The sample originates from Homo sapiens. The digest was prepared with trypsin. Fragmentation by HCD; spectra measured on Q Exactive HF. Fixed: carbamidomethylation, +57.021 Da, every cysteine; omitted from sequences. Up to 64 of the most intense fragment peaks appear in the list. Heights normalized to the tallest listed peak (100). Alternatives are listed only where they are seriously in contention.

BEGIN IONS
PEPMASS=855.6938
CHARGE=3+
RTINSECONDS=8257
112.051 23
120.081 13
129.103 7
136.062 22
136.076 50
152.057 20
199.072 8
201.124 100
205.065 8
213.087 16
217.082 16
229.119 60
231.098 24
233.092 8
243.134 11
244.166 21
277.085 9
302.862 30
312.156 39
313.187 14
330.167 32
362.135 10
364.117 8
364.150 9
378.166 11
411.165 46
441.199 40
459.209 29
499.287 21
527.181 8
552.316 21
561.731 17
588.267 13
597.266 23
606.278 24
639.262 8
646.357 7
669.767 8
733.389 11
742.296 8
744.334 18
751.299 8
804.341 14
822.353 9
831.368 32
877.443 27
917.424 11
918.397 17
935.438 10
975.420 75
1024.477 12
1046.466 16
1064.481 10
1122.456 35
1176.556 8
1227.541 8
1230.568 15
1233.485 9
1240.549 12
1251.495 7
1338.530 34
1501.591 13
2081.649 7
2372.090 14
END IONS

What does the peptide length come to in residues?
It contains 22 residues.

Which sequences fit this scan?
DLTEFSELEYSEM[Oxidation]GSSFSVS[Phospho]PK (confidence 99%)

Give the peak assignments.
120.081 [imm. F], 129.103 [y1-H2O], 136.076 [imm. Y], 199.072 [int SE-H2O], 201.124 [a2], 205.065 [int M[Oxidation]G], 213.087 [int TE-H2O], 217.082 [int SE], 229.119 [b2], 231.098 [int TE], 243.134 [int EL], 244.166 [y2], 277.085 [int EM[Oxidation]], 312.156 [b3-H2O], 313.187 [y3-H3PO4], 330.167 [b3], 364.117 [int SEM[Oxidation]], 364.150 [int EFS], 378.166 [int TEF], 411.165 [y3], 441.199 [b4-H2O], 459.209 [b4], 499.287 [y5-H3PO4], 527.181 [int YSEM[Oxidation]], 561.731 [y10++], 588.267 [b5-H2O], 597.266 [y5], 606.278 [b5], 646.357 [y6-H3PO4], 669.767 [y12++], 733.389 [y7-H3PO4], 742.296 [y13-H2O++], 744.334 [y6], 751.299 [y13++], 804.341 [b7-H2O], 822.353 [b7], 831.368 [y7], 877.443 [y9-H3PO4], 917.424 [b8-H2O], 918.397 [y8], 935.438 [b8], 975.420 [y9], 1024.477 [y10-H3PO4], 1046.466 [b9-H2O], 1064.481 [b9], 1122.456 [y10], 1227.541 [b10], 1233.485 [y11-H2O], 1240.549 [y12-H3PO4], 1251.495 [y11], 1338.530 [y12], 1501.591 [y13]

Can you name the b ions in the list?
b2, b3, b4, b5, b7, b8, b9 and b10.